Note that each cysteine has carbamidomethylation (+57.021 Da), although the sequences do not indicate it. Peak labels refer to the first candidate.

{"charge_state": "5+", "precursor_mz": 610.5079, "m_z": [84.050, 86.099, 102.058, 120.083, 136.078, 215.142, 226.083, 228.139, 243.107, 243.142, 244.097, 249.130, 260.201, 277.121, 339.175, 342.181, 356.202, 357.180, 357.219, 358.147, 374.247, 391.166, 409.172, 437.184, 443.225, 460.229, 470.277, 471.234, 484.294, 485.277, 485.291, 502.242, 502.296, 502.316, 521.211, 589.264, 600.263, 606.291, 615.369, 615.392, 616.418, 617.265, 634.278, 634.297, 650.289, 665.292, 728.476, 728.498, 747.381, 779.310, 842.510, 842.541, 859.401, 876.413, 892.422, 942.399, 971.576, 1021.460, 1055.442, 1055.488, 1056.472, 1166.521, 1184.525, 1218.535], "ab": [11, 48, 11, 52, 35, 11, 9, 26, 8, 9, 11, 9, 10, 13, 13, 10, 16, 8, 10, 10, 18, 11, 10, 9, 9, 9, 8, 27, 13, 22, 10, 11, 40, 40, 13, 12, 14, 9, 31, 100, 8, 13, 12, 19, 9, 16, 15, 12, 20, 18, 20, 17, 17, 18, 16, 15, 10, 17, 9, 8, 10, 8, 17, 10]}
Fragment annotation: 86.10 [imm L/I] | 102.06 [imm E] | 120.08 [imm F] | 136.08 [imm Y] | 226.08 [int(NE-H2O)] | 228.14 [b2] | 243.14 [y4-NH3^2+] | 244.10 [int(NE)] | 260.20 [y2] | 277.12 [int(FE)] | 342.18 [b3] | 357.18 [int(ELN)] | 357.22 [y3-NH3] | 374.25 [y3] | 391.17 [int(FEN)] | 471.23 [b4] | 484.29 [y4-H2O] | 485.28 [y4-NH3] | 502.30 [y4] | 615.39 [y5] | 617.27 [b5-NH3] | 634.28 [b5] | 728.48 [y6] | 747.38 [b6] | 842.51 [y7] | 859.40 [b7-NH3] | 876.41 [b7] | 971.58 [y8]
Suggested sequence: LNNEYLELNYKEDEYFENIIQNLK
Est. probability: 90%
Elemental formula: C138H206N32O46
Mass error: +8.8 ppm
Share of listed intensity explained: 56%
Bond coverage: 13 of 23
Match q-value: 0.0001
Protein's organism: Homo sapiens
Observed mass: 3047.503 Da

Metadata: Species of origin: Homo sapiens. Deep one-shot shotgun proteome profiling of an adult human dermal fibroblast cell line using a two-meter monolithic silica C18 capillary column without prefractionation. Triplicate measurements were merged to build a customised protein database for a project on iPS cells. Enzyme used for proteolysis: trypsin. Measured on TripleTOF 5600.